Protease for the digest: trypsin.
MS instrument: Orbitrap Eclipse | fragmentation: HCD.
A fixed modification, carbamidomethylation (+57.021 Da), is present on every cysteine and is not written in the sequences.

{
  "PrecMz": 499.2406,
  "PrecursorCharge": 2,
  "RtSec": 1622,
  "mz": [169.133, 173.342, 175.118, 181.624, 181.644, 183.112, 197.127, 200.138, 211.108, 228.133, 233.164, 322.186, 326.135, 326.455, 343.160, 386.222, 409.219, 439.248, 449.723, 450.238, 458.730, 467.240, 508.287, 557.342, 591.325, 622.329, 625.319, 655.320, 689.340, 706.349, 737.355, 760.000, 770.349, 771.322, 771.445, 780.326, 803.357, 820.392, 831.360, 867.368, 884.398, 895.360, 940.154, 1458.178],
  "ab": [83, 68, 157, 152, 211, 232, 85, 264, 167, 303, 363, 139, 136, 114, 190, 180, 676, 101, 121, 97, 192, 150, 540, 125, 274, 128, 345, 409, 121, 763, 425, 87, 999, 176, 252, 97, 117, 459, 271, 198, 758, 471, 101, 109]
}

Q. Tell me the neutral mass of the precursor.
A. By the relation M = (m/z − 1.00728) × 2, M is 996.467 Da.

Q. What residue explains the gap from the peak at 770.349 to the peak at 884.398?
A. They sit 114.049 apart, and that matches asparagine (N) (residue mass 114.043).

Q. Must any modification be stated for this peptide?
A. Yes. Reportable: oxidation on M4.

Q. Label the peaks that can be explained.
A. [(175.12, "y1 +R"), (322.19, "y2 +F"), (409.22, "y3 +S"), (508.29, "y4 +V"), (655.32, "y5 +M(+15.99)"), (770.35, "y6 +D"), (884.40, "y7 +N"), (228.13, "b2 +LN"), (343.16, "b3 +D"), (591.33, "y5-CH4SO"), (706.35, "y6-CH4SO"), (820.39, "y7-CH4SO"), (867.37, "y7-NH3"), (211.11, "b2-NH3"), (326.14, "b3-NH3"), (200.14, "a2"), (467.24, "precursor-CH4SO^2")]

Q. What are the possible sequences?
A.
1) LNDM(+15.99)VSFR, probability 0.99

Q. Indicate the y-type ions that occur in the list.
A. y1, y2, y3, y4, y5, y6 and y7.

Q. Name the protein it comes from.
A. Repressible alkaline phosphatase (PHO8, P11491), residues 467 to 474.

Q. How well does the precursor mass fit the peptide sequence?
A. Calc. m/z 499.2422, error -3.2 ppm.